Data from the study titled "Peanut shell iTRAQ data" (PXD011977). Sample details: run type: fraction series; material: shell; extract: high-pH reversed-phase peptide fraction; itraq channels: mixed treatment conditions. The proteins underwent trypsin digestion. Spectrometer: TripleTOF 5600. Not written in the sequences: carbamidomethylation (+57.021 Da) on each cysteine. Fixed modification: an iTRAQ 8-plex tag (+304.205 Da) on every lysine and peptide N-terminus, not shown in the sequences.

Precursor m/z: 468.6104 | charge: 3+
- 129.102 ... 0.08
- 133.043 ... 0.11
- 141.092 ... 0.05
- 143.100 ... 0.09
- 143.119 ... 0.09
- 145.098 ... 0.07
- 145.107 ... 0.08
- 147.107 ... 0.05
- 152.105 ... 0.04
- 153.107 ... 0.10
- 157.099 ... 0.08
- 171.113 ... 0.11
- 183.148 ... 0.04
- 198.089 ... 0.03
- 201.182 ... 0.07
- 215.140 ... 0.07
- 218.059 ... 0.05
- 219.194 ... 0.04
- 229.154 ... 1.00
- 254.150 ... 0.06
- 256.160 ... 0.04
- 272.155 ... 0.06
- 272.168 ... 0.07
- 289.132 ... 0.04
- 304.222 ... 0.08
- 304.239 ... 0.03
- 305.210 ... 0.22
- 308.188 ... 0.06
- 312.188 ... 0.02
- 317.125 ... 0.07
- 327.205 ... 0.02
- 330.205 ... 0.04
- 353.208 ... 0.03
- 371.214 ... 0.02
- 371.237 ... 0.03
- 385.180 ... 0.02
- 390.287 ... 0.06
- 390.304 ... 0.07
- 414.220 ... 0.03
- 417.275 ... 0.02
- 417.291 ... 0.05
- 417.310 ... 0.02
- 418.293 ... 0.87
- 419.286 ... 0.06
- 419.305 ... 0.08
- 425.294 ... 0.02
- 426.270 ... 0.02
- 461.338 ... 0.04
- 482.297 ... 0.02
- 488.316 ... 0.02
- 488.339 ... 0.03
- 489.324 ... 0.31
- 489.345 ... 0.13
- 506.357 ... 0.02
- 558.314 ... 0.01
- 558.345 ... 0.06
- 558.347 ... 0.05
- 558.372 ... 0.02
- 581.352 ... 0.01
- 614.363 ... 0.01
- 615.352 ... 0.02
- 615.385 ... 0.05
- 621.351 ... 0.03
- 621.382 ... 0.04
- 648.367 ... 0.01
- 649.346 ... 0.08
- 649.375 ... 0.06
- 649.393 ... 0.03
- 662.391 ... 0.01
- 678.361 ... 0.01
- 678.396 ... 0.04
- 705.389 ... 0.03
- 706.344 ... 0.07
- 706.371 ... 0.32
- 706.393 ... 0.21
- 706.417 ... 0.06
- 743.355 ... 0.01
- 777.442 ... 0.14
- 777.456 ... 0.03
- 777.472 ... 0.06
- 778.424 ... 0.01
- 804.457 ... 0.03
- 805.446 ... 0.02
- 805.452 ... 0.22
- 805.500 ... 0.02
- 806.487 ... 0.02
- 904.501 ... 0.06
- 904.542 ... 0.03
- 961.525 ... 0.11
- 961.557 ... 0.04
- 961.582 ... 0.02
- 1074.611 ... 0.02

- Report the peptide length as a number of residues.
  Residues: 11.

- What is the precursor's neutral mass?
  1402.809 Da, which is the difference m/z − 1.00728 multiplied by 3.

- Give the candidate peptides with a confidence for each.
  LACGVVGLTPL - confident, 99%

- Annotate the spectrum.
  229.154 [y2] | 330.205 [y3] | 418.293 [b1] | 489.324 [b2] | 649.375 [b3] | 706.393 [b4] | 805.452 [b5] | 904.542 [b6] | 961.557 [b7] | 1074.611 [b8] | 312.188 [y3-H2O] | 482.297 [y5-H2O] | 581.352 [y6-H2O] | 390.304 [a1] | 461.338 [a2] | 621.382 [a3] | 678.396 [a4] | 777.456 [a5] | 129.102 [int. GV-CO] | 143.119 [int. GL-CO] | 157.099 [int. GV] | 171.113 [int. GL] | 215.140 [int. LT] | 218.059 [int. CG] | 317.125 [int. CGV] | 133.043 [imm C(cam)] | 305.210 [intact tag]

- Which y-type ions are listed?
  y2 and y3.